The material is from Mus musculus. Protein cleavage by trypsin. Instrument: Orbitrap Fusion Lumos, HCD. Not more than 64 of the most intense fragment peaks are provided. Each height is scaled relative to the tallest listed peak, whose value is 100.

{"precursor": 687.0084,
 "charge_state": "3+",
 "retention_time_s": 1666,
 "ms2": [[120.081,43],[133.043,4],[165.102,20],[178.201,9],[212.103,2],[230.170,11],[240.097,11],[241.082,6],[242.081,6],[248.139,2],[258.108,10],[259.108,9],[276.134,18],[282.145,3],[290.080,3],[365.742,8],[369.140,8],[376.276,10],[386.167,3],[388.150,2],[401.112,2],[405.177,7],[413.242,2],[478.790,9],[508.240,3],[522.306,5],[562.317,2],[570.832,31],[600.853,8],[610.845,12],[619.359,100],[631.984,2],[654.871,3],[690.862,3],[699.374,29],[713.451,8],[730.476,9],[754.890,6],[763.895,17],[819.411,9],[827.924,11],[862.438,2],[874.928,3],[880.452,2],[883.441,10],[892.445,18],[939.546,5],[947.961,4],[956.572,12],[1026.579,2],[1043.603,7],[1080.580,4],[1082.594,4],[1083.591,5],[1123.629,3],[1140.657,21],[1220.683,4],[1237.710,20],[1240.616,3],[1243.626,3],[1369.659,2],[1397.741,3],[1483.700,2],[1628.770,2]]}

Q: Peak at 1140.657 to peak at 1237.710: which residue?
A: The residue matching the gap of 97.053 is proline (P), residue mass 97.053.

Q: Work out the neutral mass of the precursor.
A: 2058.003 Da, calculated as (m/z − 1.00728) × 3.

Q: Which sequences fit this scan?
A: FQEQEC[+57.0215]PPSPEPTRK[+229.1629], probability 99%

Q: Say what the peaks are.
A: 376.28 [y1 +K[+229.1629]], 730.48 [y4 +PTR], 365.74 [y4++], 956.57 [y6 +PE], 478.79 [y6++], 1043.60 [y7 +S], 522.31 [y7++], 1140.66 [y8 +P], 570.83 [y8++], 1237.71 [y9 +P], 619.36 [y9++], 1397.74 [y10 +C[+57.0215]], 699.37 [y10++], 763.90 [y11++ +E], 827.92 [y12++ +Q], 892.45 [y13++ +E], 276.13 [b2 +FQ], 405.18 [b3 +E], 713.45 [y4-NH3], 939.55 [y6-NH3], 1026.58 [y7-NH3], 1123.63 [y8-NH3], 562.32 [y8-NH3++], 1220.68 [y9-NH3], 610.85 [y9-NH3++], 690.86 [y10-NH3++], 754.89 [y11-H2O++], 819.41 [y12-NH3++], 883.44 [y13-H2O++], 947.96 [y14-NH3++], 259.11 [b2-NH3], 388.15 [b3-NH3], 248.14 [a2], 240.10 [int(QE-H2O)], 258.11 [int(QE)], 282.15 [int(PPS)], 290.08 [int(EC[+57.0215])], 386.17 [int(QEQ)], 508.24 [int(PPSPE)], 120.08 [imm. F], 133.04 [imm. C(cam)], 230.17 [whole tag]

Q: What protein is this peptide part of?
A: Ras-related protein R-Ras2 (Rras2, P62071), residues 178 to 192.

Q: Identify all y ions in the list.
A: y1, y4, y6, y7, y8, y9, y10, y11, y12 and y13.